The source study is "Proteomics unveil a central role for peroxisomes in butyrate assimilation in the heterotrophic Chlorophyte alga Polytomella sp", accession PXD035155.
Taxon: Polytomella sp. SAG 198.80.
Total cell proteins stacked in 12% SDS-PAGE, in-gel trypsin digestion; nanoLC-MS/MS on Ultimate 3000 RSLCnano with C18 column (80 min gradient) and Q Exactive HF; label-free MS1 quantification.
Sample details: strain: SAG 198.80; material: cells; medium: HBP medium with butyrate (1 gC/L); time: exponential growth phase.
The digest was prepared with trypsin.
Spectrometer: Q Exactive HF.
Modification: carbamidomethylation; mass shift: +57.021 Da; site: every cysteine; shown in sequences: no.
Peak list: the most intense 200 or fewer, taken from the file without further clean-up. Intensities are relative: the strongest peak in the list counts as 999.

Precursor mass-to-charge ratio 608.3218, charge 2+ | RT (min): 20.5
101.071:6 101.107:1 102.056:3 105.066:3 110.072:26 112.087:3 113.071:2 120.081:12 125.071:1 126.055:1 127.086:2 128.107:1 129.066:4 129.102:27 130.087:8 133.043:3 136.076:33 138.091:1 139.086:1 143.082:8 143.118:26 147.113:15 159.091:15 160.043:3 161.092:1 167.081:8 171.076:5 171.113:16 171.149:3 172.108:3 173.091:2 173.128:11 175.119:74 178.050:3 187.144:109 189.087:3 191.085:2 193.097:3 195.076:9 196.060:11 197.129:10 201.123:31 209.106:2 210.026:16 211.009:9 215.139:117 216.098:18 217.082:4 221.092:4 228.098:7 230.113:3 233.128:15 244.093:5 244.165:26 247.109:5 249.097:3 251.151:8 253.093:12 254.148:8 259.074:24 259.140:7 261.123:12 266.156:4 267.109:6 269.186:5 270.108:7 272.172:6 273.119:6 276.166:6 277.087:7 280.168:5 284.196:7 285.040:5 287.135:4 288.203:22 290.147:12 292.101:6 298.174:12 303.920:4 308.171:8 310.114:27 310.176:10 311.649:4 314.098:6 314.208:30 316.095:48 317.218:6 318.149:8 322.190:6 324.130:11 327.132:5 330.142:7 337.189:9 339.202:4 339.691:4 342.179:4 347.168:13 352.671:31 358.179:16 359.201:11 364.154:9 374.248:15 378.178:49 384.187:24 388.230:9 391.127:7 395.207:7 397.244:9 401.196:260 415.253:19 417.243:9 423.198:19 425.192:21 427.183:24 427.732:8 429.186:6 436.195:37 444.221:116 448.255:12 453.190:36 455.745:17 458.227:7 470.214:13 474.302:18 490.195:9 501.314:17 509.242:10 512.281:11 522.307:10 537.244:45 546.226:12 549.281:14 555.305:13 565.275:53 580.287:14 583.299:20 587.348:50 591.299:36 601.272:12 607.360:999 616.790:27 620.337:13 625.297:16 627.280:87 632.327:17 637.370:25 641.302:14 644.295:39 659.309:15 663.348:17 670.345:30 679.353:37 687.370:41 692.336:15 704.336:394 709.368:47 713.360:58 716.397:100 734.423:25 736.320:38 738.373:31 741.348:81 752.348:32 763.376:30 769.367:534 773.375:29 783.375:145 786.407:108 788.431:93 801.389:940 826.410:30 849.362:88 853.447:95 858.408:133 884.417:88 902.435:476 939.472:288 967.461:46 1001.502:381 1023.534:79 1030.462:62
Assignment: TLVTPPYPGDR (0.99)
Calculated monoisotopic mass: 1214.6295 Da
Mass error: -0.4 ppm
Explained intensity: 43%
Backbone bonds with an ion: 8 of 10
Source protein: oligopeptidase A (PPAR00522_LOCUS4570, A0A7S0UST3)
Measured neutral mass: 1214.629 Da
Peak annotations: immonium R-NH3 112.087, immonium Y 136.076, internal VT-CO 173.128, y_1 175.119, a_2 187.144, b_2-H2O 197.129, internal VT 201.123, b_2 215.139, internal PY-CO 233.128, internal PY 261.123, internal PGD 270.108, y_2-NH3 273.119, internal VTP-H2O 280.168, y_2 290.147, internal VTP 298.174, b_3 314.208, y_3-NH3 330.142, y_3 347.168, y_6 2+ 352.671, b_4-H2O 397.244, y_7 2+ 401.196, b_4 415.253, y_4 444.221, y_10-NH3 2+ 549.281, internal PPYPGD 627.280, y_6 704.336, y_7-H2O 783.375, y_7 801.389, y_8-H2O 884.417, y_8 902.435, y_9 1001.502